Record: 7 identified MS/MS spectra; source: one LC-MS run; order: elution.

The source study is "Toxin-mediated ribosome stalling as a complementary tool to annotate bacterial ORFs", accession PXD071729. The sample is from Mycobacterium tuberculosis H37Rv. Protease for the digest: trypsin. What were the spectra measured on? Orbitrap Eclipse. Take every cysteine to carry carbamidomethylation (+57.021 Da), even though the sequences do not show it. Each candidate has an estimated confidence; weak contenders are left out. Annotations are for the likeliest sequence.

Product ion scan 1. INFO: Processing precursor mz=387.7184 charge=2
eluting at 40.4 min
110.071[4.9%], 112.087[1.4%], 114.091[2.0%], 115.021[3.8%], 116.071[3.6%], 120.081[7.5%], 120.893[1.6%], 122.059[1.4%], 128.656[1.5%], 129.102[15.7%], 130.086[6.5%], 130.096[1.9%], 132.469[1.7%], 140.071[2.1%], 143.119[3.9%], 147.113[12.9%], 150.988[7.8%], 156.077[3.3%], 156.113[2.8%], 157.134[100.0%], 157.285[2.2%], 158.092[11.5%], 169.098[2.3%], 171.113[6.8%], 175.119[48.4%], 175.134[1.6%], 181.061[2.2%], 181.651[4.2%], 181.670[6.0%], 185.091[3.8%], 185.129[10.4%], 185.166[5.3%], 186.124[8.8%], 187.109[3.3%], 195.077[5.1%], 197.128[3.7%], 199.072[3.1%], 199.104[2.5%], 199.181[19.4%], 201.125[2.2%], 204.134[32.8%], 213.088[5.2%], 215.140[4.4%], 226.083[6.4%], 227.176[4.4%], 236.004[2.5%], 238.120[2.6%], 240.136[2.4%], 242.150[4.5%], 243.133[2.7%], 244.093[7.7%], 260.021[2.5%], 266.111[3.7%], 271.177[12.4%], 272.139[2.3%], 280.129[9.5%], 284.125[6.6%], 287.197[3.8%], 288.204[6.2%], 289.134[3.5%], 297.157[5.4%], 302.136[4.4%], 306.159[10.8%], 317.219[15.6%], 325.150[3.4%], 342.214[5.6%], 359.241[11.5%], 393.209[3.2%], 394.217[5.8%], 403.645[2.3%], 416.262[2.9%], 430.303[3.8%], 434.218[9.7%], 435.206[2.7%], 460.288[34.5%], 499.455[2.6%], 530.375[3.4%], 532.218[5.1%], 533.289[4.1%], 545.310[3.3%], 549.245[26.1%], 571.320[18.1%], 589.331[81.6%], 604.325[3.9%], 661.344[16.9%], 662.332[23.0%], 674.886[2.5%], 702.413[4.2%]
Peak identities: 175.119 (y1 +R), 434.218 (y4 +AMG), 533.289 (y5 +V), 604.325 (y6 +A), 661.344 (y7 +G), 171.113 (b2 +IG), 242.150 (b3 +A), 158.092 (y1-NH3), 143.119 (a2), 112.087 (R-NH3 immonium)
Proposed peptides: {"IGAVAMGR": "highly likely"}
Modifications: none; Theoretical neutral mass: 773.4218 Da; Explained intensity: 14%; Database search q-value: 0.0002

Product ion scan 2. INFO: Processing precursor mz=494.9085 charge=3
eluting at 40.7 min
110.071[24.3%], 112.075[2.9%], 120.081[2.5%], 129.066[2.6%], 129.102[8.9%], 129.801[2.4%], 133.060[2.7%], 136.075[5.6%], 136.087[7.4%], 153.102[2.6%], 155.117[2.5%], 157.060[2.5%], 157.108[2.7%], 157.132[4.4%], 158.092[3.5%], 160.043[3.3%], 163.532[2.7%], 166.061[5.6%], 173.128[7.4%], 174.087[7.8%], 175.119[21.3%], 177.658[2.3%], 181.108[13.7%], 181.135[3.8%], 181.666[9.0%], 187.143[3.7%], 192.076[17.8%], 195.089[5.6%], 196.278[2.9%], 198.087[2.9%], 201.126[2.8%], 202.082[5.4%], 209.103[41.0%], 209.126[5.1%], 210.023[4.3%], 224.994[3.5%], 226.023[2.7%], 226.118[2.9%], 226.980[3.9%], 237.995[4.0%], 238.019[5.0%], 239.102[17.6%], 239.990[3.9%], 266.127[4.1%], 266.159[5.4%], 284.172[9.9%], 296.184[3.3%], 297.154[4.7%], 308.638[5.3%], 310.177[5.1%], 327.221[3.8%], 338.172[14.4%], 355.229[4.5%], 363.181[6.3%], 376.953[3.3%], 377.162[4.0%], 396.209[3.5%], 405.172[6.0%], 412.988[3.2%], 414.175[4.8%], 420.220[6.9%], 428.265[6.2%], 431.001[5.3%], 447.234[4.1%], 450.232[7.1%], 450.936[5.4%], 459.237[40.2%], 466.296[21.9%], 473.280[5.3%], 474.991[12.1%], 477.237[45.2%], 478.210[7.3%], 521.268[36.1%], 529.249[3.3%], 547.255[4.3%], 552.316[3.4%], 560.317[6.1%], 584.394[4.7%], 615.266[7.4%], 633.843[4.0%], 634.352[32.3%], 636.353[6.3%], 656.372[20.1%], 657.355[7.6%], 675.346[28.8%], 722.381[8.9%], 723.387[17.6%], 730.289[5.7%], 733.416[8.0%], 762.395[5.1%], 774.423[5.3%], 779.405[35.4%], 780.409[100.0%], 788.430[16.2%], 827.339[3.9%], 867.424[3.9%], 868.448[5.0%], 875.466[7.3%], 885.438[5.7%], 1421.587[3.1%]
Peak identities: 175.119 (y1 +R), 363.181 (y3 +GM), 478.210 (y4 +D), 615.266 (y5 +H), 730.289 (y6 +D), 827.339 (y7 +P), 414.175 (y7 2+), 428.265 (b4), 656.372 (b6 +LD), 868.448 (b8 +PD), 157.108 (y1-H2O), 158.092 (y1-NH3), 405.172 (y7-H2O 2+), 110.071 (H immonium)
Proposed peptides: {"RTAVLDPDHDGMR": "highly likely"}
Modifications: none; Theoretical neutral mass: 1481.7045 Da; Explained intensity: 13%; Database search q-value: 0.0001
Probably mixed in: NSIDLYHK/2 at m/z 495.26, with 202.082 (b2), 284.172 (y2), 447.234 (y3), 560.317 (y4), 675.346 (y5), 788.430 (y6), 875.466 (y7)

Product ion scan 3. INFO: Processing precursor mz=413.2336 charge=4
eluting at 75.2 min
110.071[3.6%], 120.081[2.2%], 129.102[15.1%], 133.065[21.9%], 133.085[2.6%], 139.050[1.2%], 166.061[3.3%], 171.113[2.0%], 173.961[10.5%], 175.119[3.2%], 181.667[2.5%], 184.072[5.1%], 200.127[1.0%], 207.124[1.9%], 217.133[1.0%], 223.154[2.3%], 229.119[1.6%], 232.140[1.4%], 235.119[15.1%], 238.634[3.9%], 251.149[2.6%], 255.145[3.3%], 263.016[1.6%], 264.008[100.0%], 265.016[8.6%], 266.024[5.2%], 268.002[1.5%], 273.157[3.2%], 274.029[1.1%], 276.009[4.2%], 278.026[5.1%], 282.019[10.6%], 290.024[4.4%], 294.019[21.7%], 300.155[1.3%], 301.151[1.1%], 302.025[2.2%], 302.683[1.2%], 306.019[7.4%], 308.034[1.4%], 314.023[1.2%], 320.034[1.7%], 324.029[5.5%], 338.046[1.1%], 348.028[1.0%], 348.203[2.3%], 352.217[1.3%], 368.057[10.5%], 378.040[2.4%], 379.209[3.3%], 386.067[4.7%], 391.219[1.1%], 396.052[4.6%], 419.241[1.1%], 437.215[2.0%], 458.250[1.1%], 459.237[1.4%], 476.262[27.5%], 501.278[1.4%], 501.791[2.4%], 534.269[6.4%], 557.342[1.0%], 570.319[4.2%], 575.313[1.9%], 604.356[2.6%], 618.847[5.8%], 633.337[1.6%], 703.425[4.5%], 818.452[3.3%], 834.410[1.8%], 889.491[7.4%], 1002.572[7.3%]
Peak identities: 175.119 (y1 +R), 232.140 (y2 +G), 379.209 (y3 +F), 476.262 (y4 +P), 238.634 (y4 2+), 604.356 (y5 +K), 302.683 (y5 2+), 703.425 (y6 +V), 352.217 (y6 2+), 818.452 (y7 +D), 889.491 (y8 +A), 1002.572 (y9 +L), 501.791 (y9 2+), 570.319 (y10 2+ +H), 618.847 (y11 2+ +P), 171.113 (b2 +IG), 458.250 (y4-H2O), 459.237 (y4-NH3), 300.155 (internal-LAD), 301.151 (internal-GSGV), 348.203 (internal-PHL), 419.241 (internal-PHLA), 437.215 (internal-HLAD), 534.269 (internal-PHLAD), 633.337 (internal-PHLADV), 110.071 (H immonium), 120.081 (F immonium)
Proposed peptides: {"IGSGVPHLADVKPFGR": "almost certain"}
Modifications: none; Theoretical neutral mass: 1648.9049 Da; Explained intensity: 25%; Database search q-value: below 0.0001

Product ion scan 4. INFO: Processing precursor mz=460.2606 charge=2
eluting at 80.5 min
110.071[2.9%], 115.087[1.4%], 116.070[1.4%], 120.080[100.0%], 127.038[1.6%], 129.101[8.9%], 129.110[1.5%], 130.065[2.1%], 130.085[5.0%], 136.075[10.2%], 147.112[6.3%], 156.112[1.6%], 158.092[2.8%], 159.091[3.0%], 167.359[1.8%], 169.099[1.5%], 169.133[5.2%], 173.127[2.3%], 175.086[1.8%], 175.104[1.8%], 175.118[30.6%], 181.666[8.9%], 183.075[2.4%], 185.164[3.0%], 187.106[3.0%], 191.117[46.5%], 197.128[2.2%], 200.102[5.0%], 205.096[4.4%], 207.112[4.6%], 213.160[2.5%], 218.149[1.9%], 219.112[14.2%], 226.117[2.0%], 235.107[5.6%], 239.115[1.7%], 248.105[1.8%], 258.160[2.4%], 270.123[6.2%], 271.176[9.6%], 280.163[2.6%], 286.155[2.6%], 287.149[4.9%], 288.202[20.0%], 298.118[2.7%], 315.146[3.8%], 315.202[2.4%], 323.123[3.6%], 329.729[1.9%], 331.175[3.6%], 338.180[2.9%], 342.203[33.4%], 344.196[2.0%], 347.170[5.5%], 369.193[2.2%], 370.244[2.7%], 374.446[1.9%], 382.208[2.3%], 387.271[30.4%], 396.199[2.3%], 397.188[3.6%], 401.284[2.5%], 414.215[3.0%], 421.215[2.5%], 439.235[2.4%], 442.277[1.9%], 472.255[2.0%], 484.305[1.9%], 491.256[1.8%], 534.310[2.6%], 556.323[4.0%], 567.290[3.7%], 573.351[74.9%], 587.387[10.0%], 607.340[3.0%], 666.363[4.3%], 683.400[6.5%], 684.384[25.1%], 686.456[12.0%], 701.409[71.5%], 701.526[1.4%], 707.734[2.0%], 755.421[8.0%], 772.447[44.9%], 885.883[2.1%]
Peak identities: 175.118 (y1 +R), 288.202 (y2 +I), 387.271 (y3 +V), 573.351 (y4 +W), 701.409 (y5 +Q), 772.447 (y6 +A), 219.112 (b2 +FA), 347.170 (b3 +Q), 158.092 (y1-NH3), 271.176 (y2-NH3), 370.244 (y3-NH3), 556.323 (y4-NH3), 684.384 (y5-NH3), 755.421 (y6-NH3), 191.117 (a2), 185.164 (internal-VI-CO), 200.102 (internal-AQ), 213.160 (internal-VI), 258.160 (internal-WV-CO), 286.155 (internal-WV), 287.149 (internal-QW-CO), 315.146 (internal-QW), 414.215 (internal-QWV), 120.080 (F immonium), 159.091 (W immonium)
Proposed peptides: {"FAQWVIR": "almost certain"}
Modifications: none; Theoretical neutral mass: 918.5076 Da; Explained intensity: 69%; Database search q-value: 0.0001

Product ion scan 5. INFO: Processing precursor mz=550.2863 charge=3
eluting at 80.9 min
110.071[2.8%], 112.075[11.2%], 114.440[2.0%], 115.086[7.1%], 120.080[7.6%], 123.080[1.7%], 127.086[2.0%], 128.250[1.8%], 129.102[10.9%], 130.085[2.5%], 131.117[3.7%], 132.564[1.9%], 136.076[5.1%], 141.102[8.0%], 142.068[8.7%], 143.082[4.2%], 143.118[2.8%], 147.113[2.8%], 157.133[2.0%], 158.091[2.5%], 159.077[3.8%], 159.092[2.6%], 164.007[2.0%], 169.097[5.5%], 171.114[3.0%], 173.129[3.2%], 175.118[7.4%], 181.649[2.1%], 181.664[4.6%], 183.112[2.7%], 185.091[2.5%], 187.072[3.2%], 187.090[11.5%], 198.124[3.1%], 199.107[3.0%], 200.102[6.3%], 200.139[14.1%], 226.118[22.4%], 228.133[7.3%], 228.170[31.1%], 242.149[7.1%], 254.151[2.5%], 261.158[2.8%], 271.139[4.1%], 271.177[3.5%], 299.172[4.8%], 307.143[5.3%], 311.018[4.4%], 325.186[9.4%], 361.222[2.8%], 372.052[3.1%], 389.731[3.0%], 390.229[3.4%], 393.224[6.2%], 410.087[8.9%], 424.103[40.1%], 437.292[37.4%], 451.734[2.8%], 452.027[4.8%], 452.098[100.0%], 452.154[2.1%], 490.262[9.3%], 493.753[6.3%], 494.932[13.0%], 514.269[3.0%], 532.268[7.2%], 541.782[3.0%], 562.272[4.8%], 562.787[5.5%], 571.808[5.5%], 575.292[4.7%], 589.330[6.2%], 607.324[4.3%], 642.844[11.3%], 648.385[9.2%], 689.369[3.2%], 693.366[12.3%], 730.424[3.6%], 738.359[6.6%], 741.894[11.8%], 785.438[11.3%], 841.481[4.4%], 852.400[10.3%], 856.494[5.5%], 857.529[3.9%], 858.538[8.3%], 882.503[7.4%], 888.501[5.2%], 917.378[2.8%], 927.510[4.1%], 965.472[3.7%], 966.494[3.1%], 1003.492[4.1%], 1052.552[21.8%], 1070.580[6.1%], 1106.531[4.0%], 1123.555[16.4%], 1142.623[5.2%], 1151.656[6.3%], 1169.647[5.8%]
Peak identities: 147.113 (y1 +K), 575.292 (y5), 738.359 (y6 +Y), 852.400 (y7 +N), 965.472 (y8 +I), 1123.555 (y10 +AS), 562.272 (y10 2+), 143.082 (b2 +AA), 200.102 (b3 +G), 299.172 (b4 +V), 129.102 (y1-H2O), 130.085 (y1-NH3), 1106.531 (y10-NH3), 115.086 (a2), 271.177 (a4), 110.071 (H immonium), 120.080 (F immonium), 136.076 (Y immonium)
Proposed peptides: {"AAGVNIASINYHFGSK": "highly likely"}
Modifications: none; Theoretical neutral mass: 1647.8369 Da; Explained intensity: 14%; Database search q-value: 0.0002

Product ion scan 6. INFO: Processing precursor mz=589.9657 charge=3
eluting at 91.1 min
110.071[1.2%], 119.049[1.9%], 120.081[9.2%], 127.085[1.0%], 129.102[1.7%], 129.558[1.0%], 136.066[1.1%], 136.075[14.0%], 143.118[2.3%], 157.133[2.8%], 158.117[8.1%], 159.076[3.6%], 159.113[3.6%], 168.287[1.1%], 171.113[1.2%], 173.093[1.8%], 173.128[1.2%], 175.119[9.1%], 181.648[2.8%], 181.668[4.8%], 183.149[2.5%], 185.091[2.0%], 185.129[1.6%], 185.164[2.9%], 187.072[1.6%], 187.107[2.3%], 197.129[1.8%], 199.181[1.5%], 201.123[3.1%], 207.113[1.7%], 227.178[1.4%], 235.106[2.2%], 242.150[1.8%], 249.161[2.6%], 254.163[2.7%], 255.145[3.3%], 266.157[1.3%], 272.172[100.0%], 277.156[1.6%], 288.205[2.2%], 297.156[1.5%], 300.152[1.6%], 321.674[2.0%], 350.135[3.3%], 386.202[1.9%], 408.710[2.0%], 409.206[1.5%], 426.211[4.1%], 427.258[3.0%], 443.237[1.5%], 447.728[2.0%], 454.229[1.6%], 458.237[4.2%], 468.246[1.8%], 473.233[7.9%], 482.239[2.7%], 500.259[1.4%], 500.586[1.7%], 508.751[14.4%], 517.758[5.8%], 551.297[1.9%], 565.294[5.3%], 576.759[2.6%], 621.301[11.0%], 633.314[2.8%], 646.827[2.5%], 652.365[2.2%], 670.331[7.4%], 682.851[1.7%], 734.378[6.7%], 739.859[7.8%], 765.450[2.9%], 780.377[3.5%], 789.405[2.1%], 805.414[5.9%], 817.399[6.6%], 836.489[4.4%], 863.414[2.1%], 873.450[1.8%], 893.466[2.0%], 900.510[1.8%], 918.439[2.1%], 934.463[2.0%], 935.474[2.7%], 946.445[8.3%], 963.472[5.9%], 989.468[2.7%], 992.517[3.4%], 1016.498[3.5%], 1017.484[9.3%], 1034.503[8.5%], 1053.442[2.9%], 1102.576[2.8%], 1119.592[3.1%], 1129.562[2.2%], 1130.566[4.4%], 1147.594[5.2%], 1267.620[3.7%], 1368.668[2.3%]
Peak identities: 175.119 (y1 +R), 272.172 (y2 +P), 458.237 (y4 +AD), 621.301 (y5 +Y), 734.378 (y6 +L), 805.414 (y7 +A), 934.463 (y8 +E), 443.237 (b4), 963.472 (b8), 482.239 (b8 2+), 1034.503 (b9 +A), 517.758 (b9 2+), 1147.594 (b10 +L), 254.163 (y2-H2O), 255.145 (y2-NH3), 426.211 (b4-NH3), 670.331 (b6-NH3), 817.399 (b7-NH3), 408.710 (b7-H2O 2+), 409.206 (b7-NH3 2+), 946.445 (b8-NH3), 473.233 (b8-H2O 2+), 1016.498 (b9-H2O), 1017.484 (b9-NH3), 508.751 (b9-H2O 2+), 1130.566 (b10-NH3), 565.294 (b10-H2O 2+), 646.827 (b11-H2O 2+), 739.859 (b13-H2O 2+), 935.474 (a8), 1119.592 (a10), 157.133 (internal-AL-CO), 159.076 (internal-TG), 185.129 (internal-AL), 187.072 (internal-AD), 207.113 (internal-YA-CO), 235.106 (internal-YA), 249.161 (internal-LY-CO), 277.156 (internal-LY), 350.135 (internal-YAD), 120.081 (F immonium), 136.075 (Y immonium)
Proposed peptides: {"QTGRPFFEALYADPR": "almost certain"}
Modifications: none; Theoretical neutral mass: 1766.8740 Da; Explained intensity: 70%; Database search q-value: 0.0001

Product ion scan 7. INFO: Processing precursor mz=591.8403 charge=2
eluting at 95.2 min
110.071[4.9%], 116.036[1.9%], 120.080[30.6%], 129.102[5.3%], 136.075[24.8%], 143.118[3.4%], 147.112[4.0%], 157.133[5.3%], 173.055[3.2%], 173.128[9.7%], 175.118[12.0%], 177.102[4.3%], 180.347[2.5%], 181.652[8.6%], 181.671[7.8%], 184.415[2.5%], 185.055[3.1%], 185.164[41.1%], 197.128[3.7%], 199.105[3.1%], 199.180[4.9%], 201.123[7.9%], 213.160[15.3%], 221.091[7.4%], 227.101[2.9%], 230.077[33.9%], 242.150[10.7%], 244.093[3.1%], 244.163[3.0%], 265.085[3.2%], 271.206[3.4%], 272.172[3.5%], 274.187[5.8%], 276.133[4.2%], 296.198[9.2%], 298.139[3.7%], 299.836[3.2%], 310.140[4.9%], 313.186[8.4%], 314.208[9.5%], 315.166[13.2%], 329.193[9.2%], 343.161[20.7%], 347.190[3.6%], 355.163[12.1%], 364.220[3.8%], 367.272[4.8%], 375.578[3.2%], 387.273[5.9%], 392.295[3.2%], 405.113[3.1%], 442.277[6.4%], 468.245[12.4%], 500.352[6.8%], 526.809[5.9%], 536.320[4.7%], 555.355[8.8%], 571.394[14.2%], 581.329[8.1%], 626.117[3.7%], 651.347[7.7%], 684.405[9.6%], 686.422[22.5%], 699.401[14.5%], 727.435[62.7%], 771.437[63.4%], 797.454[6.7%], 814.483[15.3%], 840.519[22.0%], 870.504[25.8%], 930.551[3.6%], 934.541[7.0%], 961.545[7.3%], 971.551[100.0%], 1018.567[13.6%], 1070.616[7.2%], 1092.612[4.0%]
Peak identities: 147.112 (y1 +K), 727.435 (y6), 364.220 (y6 2+), 840.519 (y7 +L), 173.055 (b2 +DG), 230.077 (b3 +G), 343.161 (b4 +L), 129.102 (y1-H2O), 315.166 (a4)
Proposed peptides: {"DGGLLPEQLLK": "almost certain"}
Modifications: none; Theoretical neutral mass: 1181.6656 Da; Explained intensity: 19%; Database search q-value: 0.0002
Probably mixed in: LVTVSELLGPR/2 at m/z 592.36, with 175.118 (y1), 213.160 (b2), 272.172 (y2), 314.208 (b3), 329.193 (y3), 442.277 (y4), 684.405 (y6), 771.437 (y7), 870.504 (y8), 971.551 (y9), 1070.616 (y10)